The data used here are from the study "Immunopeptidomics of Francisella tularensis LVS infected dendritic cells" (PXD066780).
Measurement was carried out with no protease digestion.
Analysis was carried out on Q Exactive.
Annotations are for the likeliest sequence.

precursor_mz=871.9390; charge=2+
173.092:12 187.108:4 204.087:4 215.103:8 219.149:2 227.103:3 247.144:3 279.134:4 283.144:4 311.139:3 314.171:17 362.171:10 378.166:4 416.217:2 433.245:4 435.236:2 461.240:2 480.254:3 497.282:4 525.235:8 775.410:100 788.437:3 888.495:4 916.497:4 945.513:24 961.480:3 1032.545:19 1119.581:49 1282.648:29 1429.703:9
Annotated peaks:
775.410,y7
1119.581,y11
1282.648,y12
945.513,y9
1032.545,y10
314.171,b3
173.092,internal-AT
362.171,internal-DVF
1429.703,y13
215.103,b2
525.235,internal-DVFY
187.108,a2
283.144,internal-FY-CO
888.495,y8
279.134,y2
497.282,internal-PATAR
433.245,a4
247.144,internal-VF
311.139,internal-FY
461.240,b4
435.236,y3
219.149,internal-VF-CO
Best hit: VDVFYSSGIPATARPY (99%)
Modified residues: none | Formula: C81H119N19O24 | Theoretical neutral mass: 1741.8675 Da | Mass error: -2.3 ppm | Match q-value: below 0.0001 | Protein match: Low-density lipoprotein receptor-related protein 5 (Lrp5, Q91VN0) | Position in protein: 1512-1527 | Taxon: Mus musculus | Measured neutral mass: 1741.863 Da | Order not fixed by the main ion series: V1-D2, P10-A13, P15-Y16